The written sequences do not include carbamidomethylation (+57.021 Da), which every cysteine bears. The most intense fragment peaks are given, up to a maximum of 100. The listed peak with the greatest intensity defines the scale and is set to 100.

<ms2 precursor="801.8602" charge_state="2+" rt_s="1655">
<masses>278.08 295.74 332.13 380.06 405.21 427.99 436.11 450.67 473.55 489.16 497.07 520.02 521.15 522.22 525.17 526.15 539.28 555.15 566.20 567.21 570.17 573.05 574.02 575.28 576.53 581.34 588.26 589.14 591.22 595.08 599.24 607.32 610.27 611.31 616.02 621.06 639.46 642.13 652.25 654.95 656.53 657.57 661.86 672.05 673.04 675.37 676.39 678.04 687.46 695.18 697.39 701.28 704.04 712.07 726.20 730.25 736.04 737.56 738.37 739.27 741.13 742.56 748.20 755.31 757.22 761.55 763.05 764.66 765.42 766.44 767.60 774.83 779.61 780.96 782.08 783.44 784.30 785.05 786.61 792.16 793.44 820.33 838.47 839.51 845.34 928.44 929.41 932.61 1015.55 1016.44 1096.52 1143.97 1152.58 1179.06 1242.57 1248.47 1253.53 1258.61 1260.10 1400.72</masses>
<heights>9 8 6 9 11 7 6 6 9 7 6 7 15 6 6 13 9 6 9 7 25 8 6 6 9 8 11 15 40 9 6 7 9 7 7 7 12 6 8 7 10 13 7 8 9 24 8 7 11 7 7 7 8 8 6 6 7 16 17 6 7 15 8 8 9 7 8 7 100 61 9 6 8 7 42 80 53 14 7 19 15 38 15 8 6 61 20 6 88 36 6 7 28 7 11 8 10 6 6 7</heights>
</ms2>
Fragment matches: [(332.13, "b3-H2O"), (521.15, "y3"), (522.22, "y3 13C"), (588.26, "b5"), (675.37, "b6"), (676.39, "b6 13C"), (742.56, "y11-H2O 2+"), (765.42, "y5"), (766.44, "y5 13C"), (820.33, "b7-H2O"), (838.47, "b7"), (839.51, "b7 13C"), (928.44, "y6"), (929.41, "y6 13C"), (1015.55, "y7"), (1016.44, "y7 13C"), (1152.58, "y8"), (1242.57, "b10"), (1253.53, "y9"), (1400.72, "y10")]
Suggested sequence: TTFTHSYPFCWR (confidence 0.99)
Elemental formula: C75H99N19O19S; Calculated monoisotopic mass: 1601.7085 Da; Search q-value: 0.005; Protein's organism: Homo sapiens; Neutral mass: 1601.706 Da; Cleavage: one end was not made by the enzyme; Residues whose order the peaks leave open: P8-F9, W11-R12

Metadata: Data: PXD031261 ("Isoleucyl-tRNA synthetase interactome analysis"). Organism of origin: Homo sapiens. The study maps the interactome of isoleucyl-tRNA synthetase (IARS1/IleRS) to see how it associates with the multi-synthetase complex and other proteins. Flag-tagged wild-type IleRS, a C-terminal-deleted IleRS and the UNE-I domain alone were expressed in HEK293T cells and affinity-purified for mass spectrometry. Recorded for this sample: strain: HEK293T; material: cells; extract: anti-Flag affinity purification eluate, in-gel tryptic digest. Enzymatic digestion was performed using trypsin. Peptides were fragmented with CID and the spectra were recorded on Orbitrap Fusion Lumos. Fragments were measured at unit resolution, so match them within 0.5 m/z.